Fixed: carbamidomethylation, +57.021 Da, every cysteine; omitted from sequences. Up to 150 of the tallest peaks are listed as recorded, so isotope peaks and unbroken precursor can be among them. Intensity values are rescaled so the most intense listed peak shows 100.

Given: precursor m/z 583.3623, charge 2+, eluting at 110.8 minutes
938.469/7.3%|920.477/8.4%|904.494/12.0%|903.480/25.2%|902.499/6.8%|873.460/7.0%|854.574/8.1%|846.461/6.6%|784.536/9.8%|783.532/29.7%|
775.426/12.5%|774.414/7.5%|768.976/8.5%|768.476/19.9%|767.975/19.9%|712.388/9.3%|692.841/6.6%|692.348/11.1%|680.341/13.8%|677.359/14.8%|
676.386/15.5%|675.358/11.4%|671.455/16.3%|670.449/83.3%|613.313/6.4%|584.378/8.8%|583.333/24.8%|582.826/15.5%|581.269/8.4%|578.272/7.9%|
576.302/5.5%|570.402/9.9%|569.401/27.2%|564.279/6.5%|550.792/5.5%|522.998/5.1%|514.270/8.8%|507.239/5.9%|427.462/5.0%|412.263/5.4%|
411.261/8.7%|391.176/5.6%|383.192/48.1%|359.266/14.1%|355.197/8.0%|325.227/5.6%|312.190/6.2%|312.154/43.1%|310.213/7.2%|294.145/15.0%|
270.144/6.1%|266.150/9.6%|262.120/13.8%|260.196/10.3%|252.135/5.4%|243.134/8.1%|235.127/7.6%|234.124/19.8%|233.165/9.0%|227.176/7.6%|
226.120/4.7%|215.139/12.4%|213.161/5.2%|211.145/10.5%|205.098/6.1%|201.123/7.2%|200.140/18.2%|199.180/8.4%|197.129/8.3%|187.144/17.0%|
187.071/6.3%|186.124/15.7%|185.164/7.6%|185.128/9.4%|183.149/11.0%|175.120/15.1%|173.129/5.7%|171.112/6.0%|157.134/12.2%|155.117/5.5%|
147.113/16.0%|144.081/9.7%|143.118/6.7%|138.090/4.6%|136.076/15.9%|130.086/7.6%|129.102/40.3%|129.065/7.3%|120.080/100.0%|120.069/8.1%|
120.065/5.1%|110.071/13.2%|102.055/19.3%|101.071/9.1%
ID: [-17.0265]-QSLAITPIVLK - 99%
Share of listed intensity explained: 35% | Bonds covered: 7 of 10 | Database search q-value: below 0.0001 | Protein: SPOR domain-containing protein (DWX27_05085, A0AAQ0RTV2) | Location: 220-230
Fragment ions: Imm-Q = 101.071 | y1-H2O = 129.102 | y1-NH3 = 130.086 | y1 = 147.113 | y2 = 260.196 | b3-H2O = 294.145 | int PIV = 310.213 | b3 = 312.154 | int ITP = 312.190 | a4 = 355.197 | y3 = 359.266 | b4 = 383.192 | int TPIV = 411.261 | y5 = 569.401 | y5 13C = 570.402 | y6 = 670.449 | y6 13C = 671.455 | b7-NH3 = 677.359 | y7 = 783.532 | y7 13C = 784.536 | y8 = 854.574

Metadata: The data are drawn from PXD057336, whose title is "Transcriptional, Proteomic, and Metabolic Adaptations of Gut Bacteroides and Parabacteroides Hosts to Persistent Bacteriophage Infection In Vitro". Digestion protease: trypsin. The measurements used Orbitrap Exploris 480 as the mass spectrometer and HCD for fragmentation.